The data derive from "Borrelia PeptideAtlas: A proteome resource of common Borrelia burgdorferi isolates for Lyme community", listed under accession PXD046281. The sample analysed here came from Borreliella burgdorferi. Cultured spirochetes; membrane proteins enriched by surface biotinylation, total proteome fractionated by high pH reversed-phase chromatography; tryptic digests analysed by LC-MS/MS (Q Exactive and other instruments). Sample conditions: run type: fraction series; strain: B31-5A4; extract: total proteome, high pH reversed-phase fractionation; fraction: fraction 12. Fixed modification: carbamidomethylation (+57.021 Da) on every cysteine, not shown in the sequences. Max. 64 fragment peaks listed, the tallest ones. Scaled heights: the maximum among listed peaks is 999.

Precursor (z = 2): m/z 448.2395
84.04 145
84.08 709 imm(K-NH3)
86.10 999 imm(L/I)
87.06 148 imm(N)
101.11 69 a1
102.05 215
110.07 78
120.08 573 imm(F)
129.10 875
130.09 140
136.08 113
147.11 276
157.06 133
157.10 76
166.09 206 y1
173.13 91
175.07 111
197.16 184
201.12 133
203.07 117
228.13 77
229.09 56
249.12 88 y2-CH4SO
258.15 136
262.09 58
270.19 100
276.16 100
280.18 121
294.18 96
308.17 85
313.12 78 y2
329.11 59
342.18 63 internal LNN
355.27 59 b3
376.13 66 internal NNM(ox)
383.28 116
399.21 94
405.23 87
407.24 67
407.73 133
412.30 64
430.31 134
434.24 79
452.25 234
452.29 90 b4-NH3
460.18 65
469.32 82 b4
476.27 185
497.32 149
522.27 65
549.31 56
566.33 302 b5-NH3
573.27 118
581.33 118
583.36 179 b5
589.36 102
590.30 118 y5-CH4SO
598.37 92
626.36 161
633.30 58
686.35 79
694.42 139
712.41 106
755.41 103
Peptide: KILNNM(ox)F
P(correct): 99%
Modifications: oxidation on M6
Precursor error: +1.3 ppm
Intensity explained: 38%
Bonds covered: 4 of 6
Neutral mass: 894.464 Da